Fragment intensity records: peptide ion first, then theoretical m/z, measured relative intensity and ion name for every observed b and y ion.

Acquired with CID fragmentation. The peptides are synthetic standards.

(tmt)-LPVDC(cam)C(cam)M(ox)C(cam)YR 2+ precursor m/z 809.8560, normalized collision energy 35
654.402 [999] "b4+"
1276.458 [779] "y9+"
343.254 [639] "b1+"
965.310 [629] "y6+"
638.732 [130] "y9++"
539.375 [90] "b3+"
1080.337 [80] "y7+"
1121.499 [80] "b7+"
974.464 [40] "b6+"
498.213 [30] "y3+"
814.433 [30] "b5+"
1444.593 [30] "b9+"
440.307 [20] "b2+"
540.672 [20] "y7++"
645.248 [20] "y4+"
1281.530 [20] "b8+"
338.182 [10] "y2+"
1179.405 [10] "y8+"

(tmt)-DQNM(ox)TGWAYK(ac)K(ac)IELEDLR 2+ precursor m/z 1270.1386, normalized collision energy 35
1057.589 [999] "y8+"
1227.694 [919] "y9+"
1461.795 [909] "y11+"
1390.758 [899] "y10+"
774.399 [739] "y6+"
645.357 [629] "y5+"
887.483 [619] "y7+"
1149.520 [509] "b8+"
1704.896 [509] "y13+"
587.299 [420] "b3+"
1078.483 [390] "b7+"
1482.688 [380] "b10+"
1312.583 [320] "b9+"
1652.794 [270] "b11+"
1647.874 [250] "y12+"
1805.943 [250] "y14+"
1765.878 [240] "b12+"
892.403 [200] "b6+"
1894.921 [200] "b13+"
473.256 [190] "b2+"
835.382 [170] "b5+"
403.230 [160] "y3+"
734.334 [160] "b4+"
1069.027 [140] "b15++"
532.273 [130] "y4+"
1098.044 [90] "y17++"
1034.014 [80] "y16++"
1183.083 [80] "b17++"
1004.506 [70] "b14++"
826.901 [60] "b11++"
903.475 [60] "y14++"
1126.541 [60] "b16++"
883.443 [50] "b12++"
1952.979 [50] "y15+"
741.848 [40] "b10++"
824.441 [40] "y12++"
852.951 [40] "y13++"
947.964 [40] "b13++"
614.351 [20] "y9++"
731.401 [20] "y11++"
976.993 [20] "y15++"
695.882 [10] "y10++"

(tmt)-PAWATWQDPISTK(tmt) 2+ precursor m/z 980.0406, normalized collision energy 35
774.492 [999] "y5+"
1185.589 [759] "b8+"
756.424 [160] "b5+"
584.339 [140] "b3+"
655.377 [140] "b4+"
564.355 [130] "y3+"
1304.705 [110] "y9+"
889.519 [100] "y6+"
1070.562 [100] "b7+"
1203.657 [100] "y8+"
398.260 [90] "b2+"
1375.742 [90] "y10+"
376.276 [60] "y1+"
477.323 [60] "y2+"
942.503 [60] "b6+"
1017.578 [50] "y7+"
1395.726 [50] "b10+"
1561.821 [40] "y11+"
677.440 [10] "y4+"
1482.758 [10] "b11+"

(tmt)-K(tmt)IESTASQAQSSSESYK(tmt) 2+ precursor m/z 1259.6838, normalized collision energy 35
1215.605 [999] "y9+"
1502.858 [755] "b10+"
1016.510 [670] "y7+"
1689.813 [585] "y14+"
1892.997 [536] "b14+"
829.555 [475] "b3+"
1017.634 [475] "b5+"
587.428 [463] "b1+"
626.371 [463] "y3+"
1931.940 [426] "y16+"
1374.799 [414] "b9+"
929.478 [366] "y6+"
1303.762 [353] "b8+"
1430.696 [353] "y11+"
1501.733 [341] "y12+"
1818.855 [341] "y15+"
1088.672 [329] "b6+"
700.512 [305] "b2+"
842.446 [231] "y5+"
539.339 [219] "y2+"
1144.568 [219] "y8+"
1589.890 [219] "b11+"
1602.781 [219] "y13+"
916.587 [158] "b4+"
1175.704 [158] "b7+"
672.336 [146] "y10++"
801.894 [110] "y13++"
966.473 [110] "y16++"
1676.922 [110] "b12+"
376.276 [97] "y1+"
990.518 [97] "b15++"
755.414 [85] "y4+"
1980.029 [85] "b15+"
751.933 [73] "b10++"
1343.664 [73] "y10+"
882.481 [61] "b13++"
947.002 [61] "b14++"
1072.050 [61] "b16++"
838.965 [37] "b12++"
1763.954 [37] "b13+"
608.306 [24] "y9++"
909.931 [24] "y15++"
652.385 [12] "b8++"
845.410 [12] "y14++"

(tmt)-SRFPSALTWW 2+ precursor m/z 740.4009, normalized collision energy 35
638.356 [999] "b9++"
1089.625 [380] "b8+"
545.316 [340] "b8++"
988.578 [210] "b7+"
717.424 [190] "b4+"
494.793 [150] "b7++"
620.372 [90] "b3+"
875.494 [90] "b6+"
391.176 [80] "y2+"
473.303 [80] "b2+"
1275.705 [80] "b9+"
438.250 [60] "b6++"
605.308 [60] "y4+"
582.303 [50] "y9++"
676.345 [50] "y5+"
860.430 [50] "y7+"
402.732 [30] "b5++"
492.224 [30] "y3+"
1007.499 [30] "y8+"
804.457 [20] "b5+"
1163.600 [20] "y9+"
317.202 [10] "b1+"
763.377 [10] "y6+"

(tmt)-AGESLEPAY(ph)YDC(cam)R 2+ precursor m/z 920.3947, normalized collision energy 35
816.430 [999] "b6+"
1024.359 [819] "y7+"
1505.640 [569] "b11+"
335.150 [539] "y2+"
687.387 [260] "b5+"
487.271 [240] "b3+"
574.303 [160] "b4+"
1353.518 [160] "y10+"
856.270 [140] "y5+"
984.520 [80] "b8+"
1227.550 [80] "b9+"
1266.486 [70] "y9+"
1153.402 [60] "y8+"
1390.613 [60] "b10+"
1539.582 [60] "y12+"
301.207 [50] "b1+"
613.240 [50] "y4+"
358.229 [40] "b2+"
1665.671 [40] "b12+"
927.307 [30] "y6+"
450.177 [20] "y3+"
464.157 [10] "y6++"
770.295 [10] "y12++"